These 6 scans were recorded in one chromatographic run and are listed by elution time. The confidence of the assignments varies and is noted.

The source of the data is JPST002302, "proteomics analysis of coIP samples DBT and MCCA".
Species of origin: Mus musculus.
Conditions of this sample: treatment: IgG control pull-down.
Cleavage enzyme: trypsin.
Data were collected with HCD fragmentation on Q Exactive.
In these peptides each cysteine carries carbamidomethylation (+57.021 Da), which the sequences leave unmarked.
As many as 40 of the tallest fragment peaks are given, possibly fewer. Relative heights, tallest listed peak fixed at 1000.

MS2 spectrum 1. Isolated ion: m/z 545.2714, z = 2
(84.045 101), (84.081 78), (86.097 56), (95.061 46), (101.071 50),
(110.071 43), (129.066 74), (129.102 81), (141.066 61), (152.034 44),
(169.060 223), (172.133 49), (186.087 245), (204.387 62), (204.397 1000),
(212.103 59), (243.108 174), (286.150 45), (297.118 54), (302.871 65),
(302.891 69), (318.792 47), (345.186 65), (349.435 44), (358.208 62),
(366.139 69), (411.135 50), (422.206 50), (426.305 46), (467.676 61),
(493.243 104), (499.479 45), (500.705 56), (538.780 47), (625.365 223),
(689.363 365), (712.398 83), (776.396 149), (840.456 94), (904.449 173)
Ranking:
1. GQGASPVAM(+15.99)QK, almost certain
Mass error: -0.2 ppm; Residues the ladder does not order: G1-Q2, P6-V7, M9-K11
Labelled peaks: 422.206 [y3]; 493.243 [y4]; 689.363 [y6]; 345.186 [y6^2+]; 776.396 [y7]; 904.449 [y9]; 186.087 [b2]; 243.108 [b3]; 129.102 [y1-H2O]; 358.208 [y3-CH4SO]; 625.365 [y6-CH4SO]; 712.398 [y7-CH4SO]; 840.456 [y9-CH4SO]; 169.060 [b2-NH3]; 297.118 [b4-NH3]; 84.045 [imm. Q-NH3]; 84.081 [imm. K-NH3]; 101.071 [imm. Q]

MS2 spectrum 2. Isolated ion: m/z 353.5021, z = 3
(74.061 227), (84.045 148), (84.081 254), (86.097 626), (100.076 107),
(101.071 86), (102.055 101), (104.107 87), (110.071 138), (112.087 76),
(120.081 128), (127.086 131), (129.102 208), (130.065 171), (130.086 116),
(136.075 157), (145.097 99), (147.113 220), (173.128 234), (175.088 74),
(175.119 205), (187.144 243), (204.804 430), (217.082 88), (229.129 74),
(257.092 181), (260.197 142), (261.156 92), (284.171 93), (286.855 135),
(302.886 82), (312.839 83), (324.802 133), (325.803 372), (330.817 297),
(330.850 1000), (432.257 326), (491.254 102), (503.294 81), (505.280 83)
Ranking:
1. ATDSDVWHK, highly likely
Mass error: +1.5 ppm; Residues the ladder does not order: A1-W7
Labelled peaks: 147.113 [y1]; 74.061 [y1^2+]; 284.171 [y2]; 129.102 [y1-H2O]; 130.086 [y1-NH3]; 145.097 [a2]; 84.081 [imm. K-NH3]; 110.071 [imm. H]

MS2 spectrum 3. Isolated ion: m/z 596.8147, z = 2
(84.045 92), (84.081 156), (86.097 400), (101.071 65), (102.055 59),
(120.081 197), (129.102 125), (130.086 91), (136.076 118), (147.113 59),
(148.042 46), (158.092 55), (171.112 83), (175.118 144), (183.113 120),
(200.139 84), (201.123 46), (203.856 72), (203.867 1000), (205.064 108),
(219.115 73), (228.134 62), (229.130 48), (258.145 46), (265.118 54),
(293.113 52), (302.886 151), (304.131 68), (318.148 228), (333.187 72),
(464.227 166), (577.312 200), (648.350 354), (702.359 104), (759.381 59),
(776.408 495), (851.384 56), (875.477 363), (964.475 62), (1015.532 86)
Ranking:
1. LGM(+15.99)VQAIMSAR, almost certain
Mass error: +3.7 ppm; Residues the ladder does not order: L1-G2, S9-A10
Labelled peaks: 175.118 [y1]; 333.187 [y3]; 464.227 [y4]; 577.312 [y5]; 648.350 [y6]; 776.408 [y7]; 875.477 [y8]; 171.112 [b2]; 318.148 [b3]; 158.092 [y1-NH3]; 229.130 [y2-NH3]; 759.381 [y7-NH3]; 1015.532 [y10-CH4SO]; 200.139 [int. VQ-CO]; 205.064 [int. GM(+15.99)]; 228.134 [int. VQ]; 304.131 [int. GM(+15.99)V]; 84.045 [imm. Q-NH3]; 86.097 [imm. L/I]; 101.071 [imm. Q]

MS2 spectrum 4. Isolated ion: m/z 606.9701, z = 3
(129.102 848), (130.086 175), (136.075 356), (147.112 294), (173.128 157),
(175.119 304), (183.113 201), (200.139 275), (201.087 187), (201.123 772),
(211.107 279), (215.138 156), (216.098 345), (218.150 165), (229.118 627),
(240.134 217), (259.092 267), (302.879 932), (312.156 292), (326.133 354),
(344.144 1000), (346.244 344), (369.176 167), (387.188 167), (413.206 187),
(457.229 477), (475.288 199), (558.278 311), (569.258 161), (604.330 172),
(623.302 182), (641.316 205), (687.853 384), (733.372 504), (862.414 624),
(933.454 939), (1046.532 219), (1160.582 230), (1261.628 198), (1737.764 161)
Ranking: none found

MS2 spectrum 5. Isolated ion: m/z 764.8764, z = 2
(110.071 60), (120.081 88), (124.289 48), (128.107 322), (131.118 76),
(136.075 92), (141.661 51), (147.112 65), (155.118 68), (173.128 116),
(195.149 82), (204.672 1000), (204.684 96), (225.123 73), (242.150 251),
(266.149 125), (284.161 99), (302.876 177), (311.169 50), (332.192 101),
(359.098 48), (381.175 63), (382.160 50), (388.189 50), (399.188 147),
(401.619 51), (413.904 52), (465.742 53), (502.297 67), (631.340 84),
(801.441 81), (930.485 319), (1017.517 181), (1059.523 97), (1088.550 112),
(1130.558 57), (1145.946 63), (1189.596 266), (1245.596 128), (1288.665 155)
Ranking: unknown
A peptide near this m/z would explain some peaks: LQVTASPQSLCGLR [z=2] - 242.150 [b2]; 930.485 [y8]; 1017.517 [y9]; 1088.550 [y10]; 1189.596 [y11]; 1288.665 [y12]

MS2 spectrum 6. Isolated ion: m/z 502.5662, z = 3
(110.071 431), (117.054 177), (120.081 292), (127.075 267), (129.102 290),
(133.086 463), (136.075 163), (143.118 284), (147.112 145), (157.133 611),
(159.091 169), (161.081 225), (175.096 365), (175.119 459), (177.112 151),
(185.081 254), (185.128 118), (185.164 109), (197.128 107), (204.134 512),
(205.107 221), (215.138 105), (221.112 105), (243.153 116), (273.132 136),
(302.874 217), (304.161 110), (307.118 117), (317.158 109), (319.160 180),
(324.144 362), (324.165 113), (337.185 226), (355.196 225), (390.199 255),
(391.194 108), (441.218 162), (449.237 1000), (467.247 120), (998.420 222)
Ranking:
1. ALWHFSCDVADGK, almost certain
Mass error: -0.1 ppm; Residues the ladder does not order: A1-L2, W3-H4, F5-V9
Labelled peaks: 147.112 [y1]; 204.134 [y2]; 319.160 [y3]; 390.199 [y4]; 998.420 [y9]; 185.128 [b2]; 129.102 [y1-H2O]; 157.133 [a2]; 110.071 [imm. H]; 120.081 [imm. F]; 159.091 [imm. W]